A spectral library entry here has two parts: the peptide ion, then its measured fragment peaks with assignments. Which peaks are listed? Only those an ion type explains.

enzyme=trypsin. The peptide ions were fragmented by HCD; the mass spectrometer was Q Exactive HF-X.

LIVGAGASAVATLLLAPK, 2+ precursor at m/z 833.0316
199.18 837 a(2)
227.18 999 b(2)
228.14 182 internal VGA
242.15 283 internal AVA
244.17 393 y(2)
257.13 146 internal GAGA
315.21 248 y(3)
341.22 213 internal IVGA
383.27 134 b(4)
541.38 113 y(5)
740.44 130 b(9)
755.51 119 y(7)
826.56 362 y(8)
925.62 272 y(9)
996.66 268 y(10)
1083.70 492 y(11)
1211.76 596 y(13)
1339.81 359 y(15)
1438.88 161 y(16)
Posterior probability: 0.99

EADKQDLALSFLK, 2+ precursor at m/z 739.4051
120.08 313 Imm-F
129.10 663 y(1)-H2O
130.09 172 y(1)-NH3
147.12 435 y(1)
173.09 79 a(2)
183.08 55 b(2)-H2O
201.13 43 internal LS
242.19 47 y(2)-H2O
244.13 258 internal DK
260.20 333 y(2)
298.11 83 b(3)-H2O
372.19 44 internal DKQ
407.27 154 y(3)
426.20 69 b(4)-H2O
444.21 52 b(4)
494.30 268 y(4)
527.27 83 b(10)-H2O^2
554.26 128 b(5)-H2O
572.28 93 b(5)
581.85 214 y(10)^2
607.39 129 y(5)
639.37 184 y(11)^2
669.29 62 b(6)-H2O
674.89 89 y(12)^2
678.43 187 y(6)
687.30 75 b(6)
730.40 999 prec-H2O^2
791.51 153 y(7)
800.38 50 b(7)
853.42 57 b(8)-H2O
871.43 74 b(8)
906.54 325 y(8)
984.52 56 b(9)
1017.58 104 y(9)-NH3
1034.60 351 y(9)
1053.53 69 b(10)-H2O
1071.55 54 b(10)
1162.71 49 y(10)
1200.60 43 b(11)-H2O
1218.62 51 b(11)
Posterior probability: 0.99